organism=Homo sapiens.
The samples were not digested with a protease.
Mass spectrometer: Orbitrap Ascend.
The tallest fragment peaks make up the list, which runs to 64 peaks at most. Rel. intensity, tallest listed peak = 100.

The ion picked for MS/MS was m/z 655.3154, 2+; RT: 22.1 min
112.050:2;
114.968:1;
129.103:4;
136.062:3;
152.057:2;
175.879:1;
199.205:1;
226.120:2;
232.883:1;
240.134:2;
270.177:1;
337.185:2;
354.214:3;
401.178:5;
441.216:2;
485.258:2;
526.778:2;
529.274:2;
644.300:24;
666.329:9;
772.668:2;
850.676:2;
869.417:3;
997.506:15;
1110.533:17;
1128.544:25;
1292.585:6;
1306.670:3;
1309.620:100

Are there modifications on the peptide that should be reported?
No modifications to list.

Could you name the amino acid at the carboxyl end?
That is tyrosine (Y).

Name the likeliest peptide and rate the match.
REDKDPQKMY
Reliability: very high

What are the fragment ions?
226.120 int. PQ
354.214 int. PQK
401.178 b3
441.216 y3
485.258 int. PQKM
529.274 b4
644.300 b5
666.329 y5
869.417 b7
997.506 b8
1110.533 b9-H2O
1128.544 b9
1309.620 parent

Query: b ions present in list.
b3, b4, b5, b7, b8 and b9.

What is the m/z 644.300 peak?
The peak at m/z 644.300 is assigned to b5, which represents the first 5 residues (REDKD), charge 1+.

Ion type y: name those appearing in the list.
y3 and y5.

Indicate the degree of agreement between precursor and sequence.
Calculated m/z: 655.3139; error: +2.3 ppm.